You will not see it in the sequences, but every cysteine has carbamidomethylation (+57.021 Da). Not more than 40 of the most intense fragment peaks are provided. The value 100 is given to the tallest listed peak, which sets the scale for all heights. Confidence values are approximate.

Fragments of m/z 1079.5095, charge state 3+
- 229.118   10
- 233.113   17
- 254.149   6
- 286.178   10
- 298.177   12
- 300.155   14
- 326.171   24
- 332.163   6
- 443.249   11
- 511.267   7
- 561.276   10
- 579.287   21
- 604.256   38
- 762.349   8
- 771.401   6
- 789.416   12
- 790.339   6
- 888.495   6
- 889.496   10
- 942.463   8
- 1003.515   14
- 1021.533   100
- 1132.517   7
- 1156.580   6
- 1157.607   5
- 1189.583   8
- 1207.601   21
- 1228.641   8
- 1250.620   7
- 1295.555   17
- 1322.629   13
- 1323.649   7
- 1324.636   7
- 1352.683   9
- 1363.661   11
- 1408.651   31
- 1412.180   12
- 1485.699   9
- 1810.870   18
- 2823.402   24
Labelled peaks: y2 +VD 233.113; y4 +PI 443.249; y10 1021.533; y10(2+) 511.267; y11 +W 1207.601; y12 +D 1322.629; y13 +Y 1485.699; y16 +PDI 1810.870; b3 +SVV 286.178; y10-H2O 1003.515; y11-H2O 1189.583; b11-H2O 1295.555; b12-H2O 1408.651; internal-DI 229.118; internal-PGV 254.149; internal-LPD 326.171; internal-PGVSHT 579.287; internal-PDIYD 604.256; internal-PDIYDW 790.339
Peptide call: SVVWNTNYDSFLPDIYDWPGVSHTPIVD, fairly confident, 90%
Modified residues: none
Elemental formula: C151H210N34O46
Protein's organism: Danio rerio
Neutral mass: 3235.507 Da

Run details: The sample was sourced from Danio rerio. Recorded for this sample: material: regenerating mandible tissue. Proteolytic enzyme: trypsin. MS used: Q Exactive HF. Fragment m/z values are singly charged equivalents where a charge could be assigned, and as recorded otherwise.